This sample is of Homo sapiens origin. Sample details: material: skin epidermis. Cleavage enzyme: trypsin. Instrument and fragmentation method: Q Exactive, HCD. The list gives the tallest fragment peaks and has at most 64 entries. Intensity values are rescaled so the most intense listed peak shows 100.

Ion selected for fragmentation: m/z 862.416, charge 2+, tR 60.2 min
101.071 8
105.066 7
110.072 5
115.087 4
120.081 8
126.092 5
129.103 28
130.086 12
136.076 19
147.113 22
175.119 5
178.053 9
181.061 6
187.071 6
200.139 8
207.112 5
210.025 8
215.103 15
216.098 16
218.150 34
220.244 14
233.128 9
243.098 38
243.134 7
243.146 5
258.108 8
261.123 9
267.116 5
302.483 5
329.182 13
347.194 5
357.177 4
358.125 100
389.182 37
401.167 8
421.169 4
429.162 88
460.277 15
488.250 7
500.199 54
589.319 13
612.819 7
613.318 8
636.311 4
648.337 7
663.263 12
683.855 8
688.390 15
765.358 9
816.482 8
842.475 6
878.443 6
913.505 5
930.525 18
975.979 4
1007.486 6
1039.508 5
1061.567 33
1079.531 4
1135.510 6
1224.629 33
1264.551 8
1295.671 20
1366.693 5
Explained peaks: y1 +K = 147.113, y2 +A = 218.150, y3 +E = 347.194, y4 +L = 460.277, y5 +E = 589.319, y6 +V = 688.390, y7 +K = 816.482, y8 +N = 930.525, y9 +M = 1061.567, y10 +Y = 1224.629, y10(2+) = 612.819, y11 +A = 1295.671, y11(2+) = 648.337, y12 +A = 1366.693, y12(2+) = 683.855, b2 +[Formyl]-DV = 243.098, b3 +D = 358.125, b4 +A = 429.162, b5 +A = 500.199, b6 +Y = 663.263, b10 = 1135.510, b11 +E = 1264.551, y1-H2O = 129.103, y1-NH3 = 130.086, y2-H2O = 200.139, y3-H2O = 329.182, y8-NH3 = 913.505, a2 = 215.103, a4 = 401.167, int DA = 187.071, int EL = 243.134, int NK = 243.146, int DAA = 258.108, int VDAA = 357.177, int DAAY = 421.169, Imm-Y = 136.076, y10(2+) isotope = 613.318
Sequences that fit:
  [Formyl]-DVDAAYMNKVELEAK	probable, 90%
Mods: formylation on the N-terminus
Calculated monoisotopic mass: 1722.8135 Da
Explained intensity: 77%
Bond coverage: 13 of 14
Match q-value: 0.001
Precursor neutral mass: 1722.817 Da